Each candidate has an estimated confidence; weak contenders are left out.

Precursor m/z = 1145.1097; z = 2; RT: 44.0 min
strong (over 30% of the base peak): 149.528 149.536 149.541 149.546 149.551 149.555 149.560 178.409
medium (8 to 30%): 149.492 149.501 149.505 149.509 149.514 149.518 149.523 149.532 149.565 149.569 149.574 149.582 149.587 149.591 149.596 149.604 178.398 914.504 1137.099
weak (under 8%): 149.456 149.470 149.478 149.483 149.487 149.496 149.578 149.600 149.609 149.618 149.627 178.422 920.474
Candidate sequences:
1. [+304.2071]-NSNSNVIQVDQSGLGLPSR [60%]
Neutral mass: 2288.205 Da
Ions assigned: 914.50 is y9, 920.47 is b6

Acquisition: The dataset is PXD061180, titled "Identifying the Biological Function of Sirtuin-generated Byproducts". Source organism: Homo sapiens. The sample: strain: HCT116; material: cell lysate; extract: soluble fraction after 48-58 °C heat gradient; multiplexed treatments: water control, O-acetyl-ADP-ribose, ADP-ribose, nicotinamide, NAD, AMP (1 mM each). Protease for the digest: trypsin. Instrument: Orbitrap Fusion Lumos, HCD.